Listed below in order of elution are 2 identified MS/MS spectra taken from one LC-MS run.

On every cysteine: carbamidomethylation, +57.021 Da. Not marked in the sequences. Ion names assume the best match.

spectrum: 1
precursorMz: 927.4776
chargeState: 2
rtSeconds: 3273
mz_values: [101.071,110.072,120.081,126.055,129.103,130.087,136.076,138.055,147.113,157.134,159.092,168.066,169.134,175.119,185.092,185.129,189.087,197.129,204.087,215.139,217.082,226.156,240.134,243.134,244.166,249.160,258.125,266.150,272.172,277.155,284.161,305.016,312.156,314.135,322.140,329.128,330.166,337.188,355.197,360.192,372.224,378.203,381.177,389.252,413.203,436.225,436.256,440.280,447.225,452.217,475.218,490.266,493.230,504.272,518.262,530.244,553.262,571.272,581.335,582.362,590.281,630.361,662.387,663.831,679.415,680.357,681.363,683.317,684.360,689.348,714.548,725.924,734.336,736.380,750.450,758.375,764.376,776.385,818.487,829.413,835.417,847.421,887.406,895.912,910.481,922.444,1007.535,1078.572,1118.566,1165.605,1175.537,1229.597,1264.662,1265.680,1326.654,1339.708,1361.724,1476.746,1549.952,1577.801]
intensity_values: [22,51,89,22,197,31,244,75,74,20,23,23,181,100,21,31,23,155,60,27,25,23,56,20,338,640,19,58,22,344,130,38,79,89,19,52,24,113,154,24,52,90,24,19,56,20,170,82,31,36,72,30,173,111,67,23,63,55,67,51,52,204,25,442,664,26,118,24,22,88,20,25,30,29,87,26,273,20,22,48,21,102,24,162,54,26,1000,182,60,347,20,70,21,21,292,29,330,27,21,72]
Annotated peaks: imm. Q (101.071) | y1-H2O (129.103) | y1-NH3 (130.087) | imm. Y (136.076) | y1 (147.113) | internal PV-CO (169.134) | internal TD-CO (189.087) | internal PV (197.129) | internal IT (215.139) | internal TD (217.082) | y2-H2O (226.156) | y2 (244.166) | a2 (249.160) | internal APP (266.150) | b2 (277.155) | internal PVS (284.161) | internal DPV (312.156) | internal TDP (314.135) | internal APC (329.128) | internal ITD (330.166) | y3-NH3 (355.197) | b3-H2O (360.192) | y3 (372.224) | b3 (378.203) | internal TDPV (413.203) | internal PPLQ (436.256) | b4-H2O (475.218) | b4 (493.230) | y9 2+ (504.272) | y5 (582.362) | b5 (590.281) | y6-NH3 (662.387) | y6 (679.415) | y13 2+ (681.363) | b6 (689.348) | y7 (750.450) | b7-H2O (758.375) | b7 (776.385) | b8-H2O (829.413) | b8 (847.421) | y8 (910.481) | y9 (1007.535) | y10 (1078.572) | y11 (1165.605) | b11 (1175.537) | y12 (1264.662) | y13 (1361.724) | y14 (1476.746) | y15 (1577.801)
Proposed sequence: YITDPVSAPCAPPLQPK (confident, 99%)
Monoisotopic mass: 1852.9393 Da; Order taken from the database: Y1-I2, P13-L14

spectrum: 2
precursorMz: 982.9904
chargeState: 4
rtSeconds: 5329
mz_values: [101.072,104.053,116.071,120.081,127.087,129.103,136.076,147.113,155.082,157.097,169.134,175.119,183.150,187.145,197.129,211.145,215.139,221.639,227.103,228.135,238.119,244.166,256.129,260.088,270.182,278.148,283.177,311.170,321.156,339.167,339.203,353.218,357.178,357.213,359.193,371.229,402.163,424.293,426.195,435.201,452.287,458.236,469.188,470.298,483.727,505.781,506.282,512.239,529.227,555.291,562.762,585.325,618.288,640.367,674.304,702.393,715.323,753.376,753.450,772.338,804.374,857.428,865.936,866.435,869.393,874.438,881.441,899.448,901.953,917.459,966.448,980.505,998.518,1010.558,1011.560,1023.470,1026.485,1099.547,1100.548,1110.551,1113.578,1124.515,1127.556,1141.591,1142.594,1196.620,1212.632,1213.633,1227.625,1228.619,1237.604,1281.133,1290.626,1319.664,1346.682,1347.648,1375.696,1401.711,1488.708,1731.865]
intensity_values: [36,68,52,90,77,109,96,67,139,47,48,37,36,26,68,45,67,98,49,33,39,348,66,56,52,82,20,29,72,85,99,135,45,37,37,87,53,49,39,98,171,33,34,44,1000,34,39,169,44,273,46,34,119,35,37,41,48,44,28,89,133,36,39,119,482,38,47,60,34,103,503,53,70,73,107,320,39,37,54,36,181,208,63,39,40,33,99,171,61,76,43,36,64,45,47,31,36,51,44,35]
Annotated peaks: imm. Q (101.072) | imm. M (104.053) | y1 (116.071) | internal GP-CO (127.087) | a2 (129.103) | imm. Y (136.076) | internal GP (155.082) | b2 (157.097) | internal PL-CO (183.150) | internal LT-CO (187.145) | internal LT-H2O (197.129) | internal PL (211.145) | internal LT (215.139) | y2-H2O (227.103) | internal QV (228.135) | internal TGP-H2O (238.119) | internal TGP (256.129) | b3 (270.182) | y5 2+ (278.148) | internal EQV-H2O (339.167) | internal PLQ (339.203) | b4-H2O (353.218) | internal EQV (357.178) | b4 (371.229) | y8-H2O 2+ (426.195) | y8 2+ (435.201) | b5-H2O (452.287) | y4 (458.236) | internal PGCPG (469.188) | b5 (470.298) | y9 2+ (483.727) | y10 2+ (512.239) | y5 (555.291) | y11 2+ (562.762) | b6 (585.325) | y6 (715.323) | b8-H2O (753.376) | y7 (772.338) | y8 (869.393) | b9-H2O (881.441) | b9 (899.448) | y9 (966.448) | b10-H2O (980.505) | b10 (998.518) | y10 (1023.470) | y11 (1124.515) | b11 (1127.556) | b36 3+ (1228.619) | y12 (1237.604) | b25-NH3 2+ (1281.133) | b12 (1290.626) | y26 2+ (1319.664) | b13 (1347.648)
Proposed sequence: GVLTVDGEQVEYGPLQAQMHPGIGTLLTGPPGCPGREP isolated at M+1 (fairly confident, 90%)
Monoisotopic mass: 3926.9295 Da; Order taken from the database: G1-V2, G7-Q9, P14-L26, G35-R36

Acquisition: The sample was obtained from Homo sapiens. Experimental condition: material: kidney tissue; method: LC-MS/MS, Q Exactive HF. Fragmentation type: HCD.